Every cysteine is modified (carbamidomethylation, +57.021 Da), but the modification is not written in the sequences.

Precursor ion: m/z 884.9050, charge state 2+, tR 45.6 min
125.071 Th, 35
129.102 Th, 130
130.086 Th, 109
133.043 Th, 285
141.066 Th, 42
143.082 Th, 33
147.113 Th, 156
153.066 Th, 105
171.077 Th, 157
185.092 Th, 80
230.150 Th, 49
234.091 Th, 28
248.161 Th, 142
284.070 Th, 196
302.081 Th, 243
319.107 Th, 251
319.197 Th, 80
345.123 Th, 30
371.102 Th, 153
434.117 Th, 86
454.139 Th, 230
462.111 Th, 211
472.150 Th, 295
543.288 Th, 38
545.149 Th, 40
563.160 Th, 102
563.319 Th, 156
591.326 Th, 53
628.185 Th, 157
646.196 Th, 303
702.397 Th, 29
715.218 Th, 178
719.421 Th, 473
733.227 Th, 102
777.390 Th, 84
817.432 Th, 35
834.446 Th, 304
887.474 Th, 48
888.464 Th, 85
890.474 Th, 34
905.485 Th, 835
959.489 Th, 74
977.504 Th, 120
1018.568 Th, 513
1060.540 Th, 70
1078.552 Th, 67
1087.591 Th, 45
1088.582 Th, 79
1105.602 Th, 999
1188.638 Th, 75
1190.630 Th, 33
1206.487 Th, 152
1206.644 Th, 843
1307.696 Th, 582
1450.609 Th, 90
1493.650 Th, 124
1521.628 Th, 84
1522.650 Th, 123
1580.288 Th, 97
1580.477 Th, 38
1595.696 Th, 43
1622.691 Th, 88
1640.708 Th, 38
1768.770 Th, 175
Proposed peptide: KM[Oxidation]SDDNQSQSAAEITK, high, 90%
Elemental formula: C69H117N21O31S; Monoisotopic mass: 1767.7945 Da; Mass error: +0.5 ppm; Share of listed intensity explained: 9%; Cleavages seen: 4 of 15; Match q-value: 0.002; Protein: Dymeclin (A0A3Q0KI24); Protein positions: 575-590; Organism: Schistosoma mansoni; Precursor neutral mass: 1767.795 Da
Marked peaks:
125.071 Th, 35 <unknown>
129.102 Th, 130 <y1-H2O>
130.086 Th, 109 <y1-NH3>
133.043 Th, 285 <unknown>
141.066 Th, 42 <unknown>
143.082 Th, 33 <unknown>
147.113 Th, 156 <y1>
153.066 Th, 105 <unknown>
171.077 Th, 157 <unknown>
185.092 Th, 80 <unknown>
230.150 Th, 49 <y2-H2O>
234.091 Th, 28 <unknown>
248.161 Th, 142 <y2>
284.070 Th, 196 <unknown>
302.081 Th, 243 <unknown>
319.107 Th, 251 <unknown>
319.197 Th, 80 <unknown>
345.123 Th, 30 <unknown>
371.102 Th, 153 <unknown>
434.117 Th, 86 <unknown>
454.139 Th, 230 <unknown>
462.111 Th, 211 <unknown>
472.150 Th, 295 <unknown>
543.288 Th, 38 <unknown>
545.149 Th, 40 <unknown>
563.160 Th, 102 <unknown>
563.319 Th, 156 <unknown>
591.326 Th, 53 <unknown>
628.185 Th, 157 <unknown>
646.196 Th, 303 <unknown>
702.397 Th, 29 <unknown>
715.218 Th, 178 <unknown>
719.421 Th, 473 <unknown>
733.227 Th, 102 <unknown>
777.390 Th, 84 <unknown>
817.432 Th, 35 <unknown>
834.446 Th, 304 <unknown>
887.474 Th, 48 <unknown>
888.464 Th, 85 <unknown>
890.474 Th, 34 <unknown>
905.485 Th, 835 <unknown>
959.489 Th, 74 <unknown>
977.504 Th, 120 <unknown>
1018.568 Th, 513 <unknown>
1060.540 Th, 70 <unknown>
1078.552 Th, 67 <unknown>
1087.591 Th, 45 <unknown>
1088.582 Th, 79 <unknown>
1105.602 Th, 999 <unknown>
1188.638 Th, 75 <unknown>
1190.630 Th, 33 <unknown>
1206.487 Th, 152 <unknown>
1206.644 Th, 843 <unknown>
1307.696 Th, 582 <unknown>
1450.609 Th, 90 <unknown>
1493.650 Th, 124 <y14>
1521.628 Th, 84 <b14>
1522.650 Th, 123 <unknown>
1580.288 Th, 97 <unknown>
1580.477 Th, 38 <unknown>
1595.696 Th, 43 <unknown>
1622.691 Th, 88 <b15>
1640.708 Th, 38 <y15>
1768.770 Th, 175 <unknown>

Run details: Origin (species): Schistosoma mansoni. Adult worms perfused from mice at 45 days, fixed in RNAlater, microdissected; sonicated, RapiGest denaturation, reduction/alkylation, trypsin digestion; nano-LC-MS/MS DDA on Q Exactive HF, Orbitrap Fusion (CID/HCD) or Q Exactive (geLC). Sample conditions: material: esophageal fragment; time: adult, 45 days after mouse infection. Protein digestion was performed with trypsin.